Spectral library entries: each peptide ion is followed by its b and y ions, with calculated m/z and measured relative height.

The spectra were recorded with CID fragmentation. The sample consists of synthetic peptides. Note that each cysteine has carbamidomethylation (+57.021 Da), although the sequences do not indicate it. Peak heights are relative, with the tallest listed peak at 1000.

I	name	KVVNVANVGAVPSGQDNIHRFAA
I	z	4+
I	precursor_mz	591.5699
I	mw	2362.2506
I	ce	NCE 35
306.197 (11) (b(6)²⁺)
327.239 (11) (b(3))
363.219 (22) (b(7)²⁺)
412.753 (76) (b(8)²⁺)
438.218 (348) (y(12)³⁺)
441.282 (33) (b(4))
471.241 (65) (y(13)³⁺)
476.782 (120) (b(10)²⁺)
494.920 (22) (y(14)³⁺)
513.927 (43) (y(15)³⁺)
526.317 (261) (b(11)²⁺)
536.270 (43) (y(9)²⁺)
540.350 (54) (b(5))
546.950 (65) (y(16)³⁺)
564.781 (43) (y(10)²⁺)
574.843 (33) (b(12)²⁺)
608.297 (22) (y(11)²⁺)
611.388 (33) (b(6))
656.823 (1000) (y(12)²⁺)
679.680 (11) (y(20)³⁺)
686.040 (11) (b(20)³⁺)
706.357 (109) (y(13)²⁺)
710.899 (33) (b(15)²⁺)
712.703 (11) (y(21)³⁺)
725.430 (87) (b(7))
741.876 (109) (y(14)²⁺)
745.726 (33) (y(22)³⁺)
758.742 (33) (b(22)³⁺)
768.412 (11) (b(16)²⁺)
770.387 (489) (y(15)²⁺)
819.921 (22) (y(16)²⁺)
824.499 (33) (b(8))
825.434 (22) (b(17)²⁺)
876.942 (65) (y(17)²⁺)
881.520 (11) (b(9))
952.557 (120) (b(10))
1051.626 (43) (b(11))
//

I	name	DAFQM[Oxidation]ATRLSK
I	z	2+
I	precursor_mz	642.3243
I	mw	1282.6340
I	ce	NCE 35
187.071 (11) (b(2))
234.145 (97) (y(2))
302.692 (11) (y(5)²⁺)
334.140 (108) (b(3))
338.211 (11) (y(6)²⁺)
347.229 (118) (y(3))
411.729 (21) (y(7)²⁺)
462.198 (65) (b(4))
469.213 (140) (b(8)²⁺)
475.758 (140) (y(8)²⁺)
503.330 (194) (y(4))
525.755 (54) (b(9)²⁺)
549.292 (269) (y(9)²⁺)
569.271 (118) (b(10)²⁺)
584.811 (1000) (y(10)²⁺)
604.378 (215) (y(5))
609.234 (204) (b(5))
675.415 (258) (y(6))
680.271 (32) (b(6))
781.319 (43) (b(7))
822.450 (247) (y(7))
937.420 (183) (b(8))
950.509 (129) (y(8))
1050.504 (215) (b(9))
1097.577 (21) (y(9))
1137.536 (269) (b(10))
//

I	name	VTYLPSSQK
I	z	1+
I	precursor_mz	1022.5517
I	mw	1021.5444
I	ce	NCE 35
362.203 (40) (y(3))
364.187 (20) (b(3))
449.235 (50) (y(4))
477.271 (30) (b(4))
546.288 (1000) (y(5))
659.372 (160) (y(6))
748.388 (10) (b(7))
822.436 (150) (y(7))
876.446 (40) (b(8))
923.483 (30) (y(8))
//